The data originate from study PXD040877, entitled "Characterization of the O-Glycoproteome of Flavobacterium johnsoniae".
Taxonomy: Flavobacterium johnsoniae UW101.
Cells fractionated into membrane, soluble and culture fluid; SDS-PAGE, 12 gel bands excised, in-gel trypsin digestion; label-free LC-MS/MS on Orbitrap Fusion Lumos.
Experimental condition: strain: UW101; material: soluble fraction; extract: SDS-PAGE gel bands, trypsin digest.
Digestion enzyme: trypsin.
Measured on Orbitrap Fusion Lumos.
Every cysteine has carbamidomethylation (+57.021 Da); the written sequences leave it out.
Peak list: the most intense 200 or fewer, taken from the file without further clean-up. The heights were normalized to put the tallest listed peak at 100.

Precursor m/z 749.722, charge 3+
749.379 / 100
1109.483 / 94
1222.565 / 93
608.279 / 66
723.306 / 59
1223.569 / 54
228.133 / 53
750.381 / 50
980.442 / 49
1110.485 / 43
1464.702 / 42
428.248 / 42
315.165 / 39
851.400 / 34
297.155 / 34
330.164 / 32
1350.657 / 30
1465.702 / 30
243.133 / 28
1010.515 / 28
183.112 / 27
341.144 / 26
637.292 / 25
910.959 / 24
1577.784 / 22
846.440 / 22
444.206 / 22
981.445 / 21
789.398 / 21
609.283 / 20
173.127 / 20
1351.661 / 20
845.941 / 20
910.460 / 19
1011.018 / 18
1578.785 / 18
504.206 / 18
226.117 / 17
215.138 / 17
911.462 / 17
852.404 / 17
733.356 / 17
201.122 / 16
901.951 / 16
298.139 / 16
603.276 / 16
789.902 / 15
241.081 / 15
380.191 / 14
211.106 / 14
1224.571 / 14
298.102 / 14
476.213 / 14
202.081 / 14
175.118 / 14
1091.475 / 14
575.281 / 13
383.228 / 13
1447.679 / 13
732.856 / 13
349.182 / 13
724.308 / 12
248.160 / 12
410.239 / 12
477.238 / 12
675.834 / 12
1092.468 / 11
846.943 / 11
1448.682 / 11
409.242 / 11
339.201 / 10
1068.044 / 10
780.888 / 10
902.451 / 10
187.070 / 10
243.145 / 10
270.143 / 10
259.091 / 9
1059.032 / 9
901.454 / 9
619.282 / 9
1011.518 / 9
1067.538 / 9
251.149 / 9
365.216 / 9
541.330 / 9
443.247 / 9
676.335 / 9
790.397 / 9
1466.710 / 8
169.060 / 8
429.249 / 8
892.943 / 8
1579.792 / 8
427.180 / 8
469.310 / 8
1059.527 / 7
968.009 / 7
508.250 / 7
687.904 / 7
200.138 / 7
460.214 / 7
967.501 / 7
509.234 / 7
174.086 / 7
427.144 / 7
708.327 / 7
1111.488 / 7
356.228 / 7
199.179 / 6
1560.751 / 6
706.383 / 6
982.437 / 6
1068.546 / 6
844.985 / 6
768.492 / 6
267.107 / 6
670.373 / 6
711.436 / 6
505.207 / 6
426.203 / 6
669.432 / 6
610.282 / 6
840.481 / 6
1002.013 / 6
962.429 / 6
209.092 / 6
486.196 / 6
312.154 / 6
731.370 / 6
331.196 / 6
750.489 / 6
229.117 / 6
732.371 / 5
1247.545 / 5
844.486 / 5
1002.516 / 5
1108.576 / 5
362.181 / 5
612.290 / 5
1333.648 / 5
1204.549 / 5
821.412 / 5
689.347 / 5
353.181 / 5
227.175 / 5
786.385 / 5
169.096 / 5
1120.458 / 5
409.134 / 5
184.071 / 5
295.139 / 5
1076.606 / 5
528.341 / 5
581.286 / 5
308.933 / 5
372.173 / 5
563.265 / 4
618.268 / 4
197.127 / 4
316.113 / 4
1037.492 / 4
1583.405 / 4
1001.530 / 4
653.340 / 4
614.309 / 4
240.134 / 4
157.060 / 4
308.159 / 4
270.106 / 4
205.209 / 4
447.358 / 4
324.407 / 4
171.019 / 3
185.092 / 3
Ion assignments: 175.12 = y1, 349.18 = y3, 477.24 = y4, 608.28 = y5, 723.31 = y6, 851.40 = y7, 426.20 = y7²⁺, 980.44 = y8, 1109.48 = y9, 1222.57 = y10, 1350.66 = y11, 675.83 = y11²⁺, 1464.70 = y12, 732.86 = y12²⁺, 1577.78 = y13, 789.40 = y13²⁺, 845.94 = y14²⁺, 910.46 = y15²⁺, 1010.52 = y17²⁺, 1067.54 = y18²⁺, 228.13 = b2, 315.17 = b3, 428.25 = b4, 670.37 = b6, 460.21 = y4-NH3, 962.43 = y8-H2O, 1091.48 = y9-H2O, 1204.55 = y10-H2O, 603.28 = y10-NH3²⁺, 1447.68 = y12-NH3, 1560.75 = y13-NH3, 780.89 = y13-NH3²⁺, 901.45 = y15-H2O²⁺, 901.95 = y15-NH3²⁺, 1002.01 = y17-NH3²⁺, 1059.03 = y18-NH3²⁺, 211.11 = b2-NH3, 297.16 = b3-H2O, 298.14 = b3-NH3, 410.24 = b4-H2O, 200.14 = a2, 173.13 = internal SL-CO, 174.09 = internal NS-CO, 183.11 = internal SL-H2O, 184.07 = internal NS-H2O, 199.18 = internal IL-CO, 201.12 = internal SL, 202.08 = internal NS, 215.14 = internal LE-CO, 227.18 = internal IL, 241.08 = internal EE-H2O, 243.13 = internal LE, 243.15 = internal NK, 259.09 = internal EE, 312.15 = internal SLE-H2O, 330.16 = internal SLE, 356.23 = internal LNK, 372.17 = internal LEE, 443.25 = internal SLEI, 444.21 = internal NSLE, 469.31 = internal ILNK, 504.21 = internal EKDM, 429.25 = b4 13C, 505.21 = internal EKDM 13C, 609.28 = y5 13C, 610.28 = y5 13C2, 676.34 = y11²⁺ 13C, 724.31 = y6 13C, 733.36 = y12²⁺ 13C, 789.90 = y13²⁺ 13C, 790.40 = y13²⁺ 13C2, 846.44 = y14²⁺ 13C, 846.94 = y14²⁺ 13C2, 852.40 = y7 13C, 902.45 = y15-NH3²⁺ 13C, 910.96 = y15²⁺ 13C, 911.46 = y15²⁺ 13C2, 981.45 = y8 13C, 1002.52 = y17-NH3²⁺ 13C, 1011.02 = y17²⁺ 13C, 1011.52 = y17²⁺ 13C2, 1059.53 = y18-NH3²⁺ 13C, 1068.04 = y18²⁺ 13C, 1068.55 = y18²⁺ 13C2, 1110.49 = y9 13C, 1111.49 = y9 13C2, 1223.57 = y10 13C, 1224.57 = y10 13C2, 1351.66 = y11 13C, 1448.68 = y12-NH3 13C, 1465.70 = y12 13C, 1466.71 = y12 13C2, 1578.79 = y13 13C, 1579.79 = y13 13C2
ID: INSLEILNKLEEKDMQSSR
Certainty: 0.99
Mods: none | Molecular formula: C94H163N27O34S | Theoretical neutral mass: 2246.1576 Da | Cleavages seen: 17 of 18 | Source protein: NUDIX hydrolase (Fjoh_1117, A5FKX3) | Measured neutral mass: 2246.144 Da | Order taken from the database: none